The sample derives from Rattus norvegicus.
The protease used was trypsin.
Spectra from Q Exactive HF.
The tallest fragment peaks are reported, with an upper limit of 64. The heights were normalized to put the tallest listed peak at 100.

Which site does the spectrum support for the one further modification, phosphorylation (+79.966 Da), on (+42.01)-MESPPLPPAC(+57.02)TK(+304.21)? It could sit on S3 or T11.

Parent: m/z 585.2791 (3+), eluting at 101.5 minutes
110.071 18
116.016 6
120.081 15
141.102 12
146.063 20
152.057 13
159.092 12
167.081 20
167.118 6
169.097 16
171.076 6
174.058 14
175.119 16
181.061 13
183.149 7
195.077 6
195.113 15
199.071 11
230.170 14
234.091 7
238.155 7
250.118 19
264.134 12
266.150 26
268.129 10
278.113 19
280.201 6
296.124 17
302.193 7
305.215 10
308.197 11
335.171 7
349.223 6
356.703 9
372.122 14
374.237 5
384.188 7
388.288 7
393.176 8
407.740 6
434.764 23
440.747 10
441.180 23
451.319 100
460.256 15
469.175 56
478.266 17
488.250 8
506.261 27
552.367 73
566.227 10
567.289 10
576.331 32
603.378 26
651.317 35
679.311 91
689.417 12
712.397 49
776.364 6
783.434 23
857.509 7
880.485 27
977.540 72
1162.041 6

Site: S3. Peptide: (+42.01)-MES(+79.97)PPLPPAC(+57.02)TK(+304.21). Modification at S3 explains y2+ at 552.367, y3+ at 712.397 and y6+ at 977.540; modification at T11 does not.

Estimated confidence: confident, 99%
Fragment matches: 141.10: int PA-CO, 146.06: a1+, 167.12: int PP-CO, 169.10: int PA, 174.06: b1+, 195.11: int PP, 266.15: int PPA, 305.22: cleaved tag, 308.20: int PPL, 356.70: y3++, 372.12: b3-H3PO4+, 440.75: y5++, 451.32: y1+, 469.18: b4-H3PO4+, 552.37: y2+, 566.23: b5-H3PO4+, 679.31: b6-H3PO4+, 712.40: y3+, 776.36: b7-H3PO4+, 783.43: y4+, 880.49: y5+, 977.54: y6+